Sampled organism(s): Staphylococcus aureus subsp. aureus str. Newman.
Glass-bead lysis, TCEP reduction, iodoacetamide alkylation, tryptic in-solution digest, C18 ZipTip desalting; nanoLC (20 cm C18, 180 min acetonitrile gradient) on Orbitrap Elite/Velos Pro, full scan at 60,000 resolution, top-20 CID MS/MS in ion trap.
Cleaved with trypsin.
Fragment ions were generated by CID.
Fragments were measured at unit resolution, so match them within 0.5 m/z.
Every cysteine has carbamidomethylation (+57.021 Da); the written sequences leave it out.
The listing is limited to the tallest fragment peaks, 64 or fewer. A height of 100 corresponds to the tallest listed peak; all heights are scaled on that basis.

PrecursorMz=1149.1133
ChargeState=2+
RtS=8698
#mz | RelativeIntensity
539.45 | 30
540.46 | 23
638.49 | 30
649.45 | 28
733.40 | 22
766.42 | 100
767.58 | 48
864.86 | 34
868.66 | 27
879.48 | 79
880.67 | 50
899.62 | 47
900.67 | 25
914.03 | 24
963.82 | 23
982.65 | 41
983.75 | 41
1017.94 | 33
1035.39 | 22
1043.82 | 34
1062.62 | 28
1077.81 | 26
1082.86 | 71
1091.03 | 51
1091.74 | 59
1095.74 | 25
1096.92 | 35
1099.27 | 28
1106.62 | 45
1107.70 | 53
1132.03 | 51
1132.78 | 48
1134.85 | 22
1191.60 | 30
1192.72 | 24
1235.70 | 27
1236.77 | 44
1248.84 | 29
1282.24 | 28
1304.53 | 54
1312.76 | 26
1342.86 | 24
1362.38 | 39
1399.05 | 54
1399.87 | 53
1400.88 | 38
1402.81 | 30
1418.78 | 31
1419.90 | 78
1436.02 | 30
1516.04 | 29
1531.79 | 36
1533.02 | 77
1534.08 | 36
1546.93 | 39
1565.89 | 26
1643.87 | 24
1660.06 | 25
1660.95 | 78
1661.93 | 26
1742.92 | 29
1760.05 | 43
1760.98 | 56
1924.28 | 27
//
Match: VLINVVNFYENLLNNYKEV (99%)
Formula: C107H165N25O31
Calculated mass: 2296.2103 Da
Precursor mass error: +0.7 ppm
Intensity explained: 30%
Bonds covered: 8 of 18
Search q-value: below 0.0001
Source protein: Hippurate hydrolase (hipO, A0A0H3K820)
Location: 365-383
Measured neutral mass: 2296.212 Da
Identified fragments: y6 at 766.42, y7 at 879.48, b15 iso1 at 1760.98, y7 iso1 at 880.67, y6 iso1 at 767.58, b8 at 899.62, y9 at 1106.62, b15 at 1760.05, b13 at 1531.79, b12 at 1418.78, b6 at 638.49, b5 at 539.45, b10 at 1191.60, b15-NH3 at 1742.92, b9 at 1062.62, y10 at 1235.70, b8 iso1 at 900.67, b10 iso1 at 1192.72